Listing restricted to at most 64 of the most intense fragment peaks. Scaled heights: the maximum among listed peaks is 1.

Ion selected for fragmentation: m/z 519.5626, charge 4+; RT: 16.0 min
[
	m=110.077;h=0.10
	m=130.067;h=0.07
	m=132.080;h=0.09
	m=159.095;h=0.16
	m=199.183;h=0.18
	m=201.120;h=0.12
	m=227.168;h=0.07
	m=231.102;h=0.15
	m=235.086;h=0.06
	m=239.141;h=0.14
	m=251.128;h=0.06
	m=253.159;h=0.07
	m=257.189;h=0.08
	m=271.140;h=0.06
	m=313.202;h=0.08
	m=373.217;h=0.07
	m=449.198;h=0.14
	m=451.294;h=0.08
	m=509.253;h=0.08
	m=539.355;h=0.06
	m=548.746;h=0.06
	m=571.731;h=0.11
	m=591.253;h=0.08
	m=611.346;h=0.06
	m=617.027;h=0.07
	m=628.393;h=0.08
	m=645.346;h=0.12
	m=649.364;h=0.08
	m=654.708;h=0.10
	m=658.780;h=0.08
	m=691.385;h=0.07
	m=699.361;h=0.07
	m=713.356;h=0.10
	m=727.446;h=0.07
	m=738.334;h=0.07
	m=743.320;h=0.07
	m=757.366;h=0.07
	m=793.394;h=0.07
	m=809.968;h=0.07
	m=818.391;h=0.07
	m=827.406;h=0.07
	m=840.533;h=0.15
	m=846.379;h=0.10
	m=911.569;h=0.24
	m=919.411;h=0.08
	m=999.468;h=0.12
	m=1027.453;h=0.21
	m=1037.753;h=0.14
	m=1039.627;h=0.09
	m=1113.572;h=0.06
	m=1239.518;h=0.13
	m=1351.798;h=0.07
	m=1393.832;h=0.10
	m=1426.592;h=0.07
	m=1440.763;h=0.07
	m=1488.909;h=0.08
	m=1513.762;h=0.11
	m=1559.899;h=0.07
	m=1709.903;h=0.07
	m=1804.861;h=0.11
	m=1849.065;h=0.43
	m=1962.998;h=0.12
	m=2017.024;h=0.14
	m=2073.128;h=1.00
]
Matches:
1. LLASIRMNHQALVRKLPD | 90%
Formula: C91H159N29O24S | Intensity explained: 24% | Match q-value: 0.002
Fragment matches:
- a2, 199.183
- b2, 227.168
- y2, 231.102
- y5-17, 611.346
- y16^3+, 617.027
- y5, 628.393
- y17^3+, 654.708
- y6, 727.446
- y7, 840.533
- y8, 911.569
- y9, 1039.627
- y13-18, 1559.899
- y16, 1849.065

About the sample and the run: The sample comes from Homo sapiens. Conditions of this sample: run type: fraction series; strain: IHW09063; material: HLA-homozygous B lymphoblastoid cells; medium: RPMI with 15% fetal bovine serum and sodium pyruvate; extract: HLA-DQ-bound peptides (SPVL3 antibody affinity eluate); fraction: RP-HPLC fraction 21. A protease was not used on the sample before the peptides were measured. MS used: TripleTOF 5600.